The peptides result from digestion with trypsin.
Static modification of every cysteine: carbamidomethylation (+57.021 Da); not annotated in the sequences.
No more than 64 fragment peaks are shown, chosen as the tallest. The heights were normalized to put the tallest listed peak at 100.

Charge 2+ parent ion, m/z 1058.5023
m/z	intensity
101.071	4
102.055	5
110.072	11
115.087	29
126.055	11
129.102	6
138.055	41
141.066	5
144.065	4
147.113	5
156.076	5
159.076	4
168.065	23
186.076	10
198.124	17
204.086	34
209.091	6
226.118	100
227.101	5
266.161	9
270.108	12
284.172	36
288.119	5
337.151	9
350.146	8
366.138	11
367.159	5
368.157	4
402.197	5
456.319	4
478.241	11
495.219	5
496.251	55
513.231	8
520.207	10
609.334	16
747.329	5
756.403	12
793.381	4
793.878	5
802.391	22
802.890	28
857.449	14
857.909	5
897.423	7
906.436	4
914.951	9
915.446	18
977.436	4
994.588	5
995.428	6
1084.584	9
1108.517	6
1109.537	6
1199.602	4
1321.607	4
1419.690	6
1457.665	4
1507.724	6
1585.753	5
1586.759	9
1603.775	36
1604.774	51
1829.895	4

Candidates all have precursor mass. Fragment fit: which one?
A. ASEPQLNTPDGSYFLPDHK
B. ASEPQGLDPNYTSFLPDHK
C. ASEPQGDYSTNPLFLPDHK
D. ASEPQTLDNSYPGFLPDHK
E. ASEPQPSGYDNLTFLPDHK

E, namely ASEPQPSGYDNLTFLPDHK. Ion types: b and y; matched: 11 for A, 11 for B, 11 for C, 11 for D and 15 for E.

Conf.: 99%
Assigned peaks: imm(Q) (101.07); imm(E) (102.06); imm(H) (110.07); y1-H2O (129.10); b2-H2O (141.07); y1 (147.11); b2 (159.08); y2-H2O (266.16); b3-H2O (270.11); y2 (284.17); b3 (288.12); internal PDH (350.15); b4-H2O (367.16); y4-H2O (478.24); b5-H2O (495.22); y4 (496.25); b5 (513.23); internal PSGYD (520.21); y5 (609.33); y6 (756.40); y14-H2O^2 (793.38); y14-NH3^2 (793.88); y14^2 (802.39); y14^2 iso1 (802.89); y7 (857.45); y15-NH3^2 (857.91); y16-NH3^2 (906.44); y16^2 (914.95); y16^2 iso1 (915.45); y9 (1084.58); y10 (1199.60); y12 (1419.69); y14-H2O (1585.75); y14-NH3 (1586.76); y14 (1603.78); y14 iso1 (1604.77)